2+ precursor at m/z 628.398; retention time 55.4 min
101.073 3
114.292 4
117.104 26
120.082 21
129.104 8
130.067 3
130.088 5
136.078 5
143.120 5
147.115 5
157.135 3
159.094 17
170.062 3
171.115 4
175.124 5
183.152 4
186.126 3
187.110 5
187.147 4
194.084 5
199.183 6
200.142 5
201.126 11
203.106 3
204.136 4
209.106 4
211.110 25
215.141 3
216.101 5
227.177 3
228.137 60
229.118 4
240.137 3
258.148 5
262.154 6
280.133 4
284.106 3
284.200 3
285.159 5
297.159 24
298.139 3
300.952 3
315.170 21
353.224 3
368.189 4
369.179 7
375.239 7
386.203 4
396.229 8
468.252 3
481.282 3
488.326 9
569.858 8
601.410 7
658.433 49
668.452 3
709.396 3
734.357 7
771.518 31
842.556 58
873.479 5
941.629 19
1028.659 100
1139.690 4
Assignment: VQSVALGLIISR
ID confidence: near certain, 99%
Also possible: none
Mods: none; Formula: C56H102N16O16; Monoisotopic mass: 1254.7660 Da; Share of listed intensity explained: 72%; Bonds covered: 10 of 11; Protein's organism: Leuconostoc gasicomitatum
Interpreted peaks: 101.073 [imm. Q] | 143.120 [int(VA-CO)] | 171.115 [int(VA)] | 175.124 [y1] | 187.110 [int(SV)] | 199.183 [int(LI-CO)] | 200.142 [a2] | 201.126 [int(IS)] | 211.110 [b2-NH3] | 216.101 [int(QS)] | 227.177 [int(LI)] | 228.137 [b2] | 240.137 [int(SVA-H2O)] | 258.148 [int(SVA)] | 262.154 [y2] | 284.200 [int(VAL)] | 297.159 [b3-H2O] | 315.170 [b3] | 375.239 [y3] | 396.229 [b4-H2O] | 468.252 [b5-NH3] | 488.326 [y4] | 569.858 [y11-H2O 2+] | 601.410 [y5] | 658.433 [y6] | 771.518 [y7] | 842.556 [y8] | 941.629 [y9] | 1028.659 [y10] | 1139.690 [y11-NH3]

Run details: Experimental condition: material: bacterial cells; medium: meat simulation medium; time: exponential growth phase. Protease: trypsin. Acquired on Q Exactive HF-X with HCD.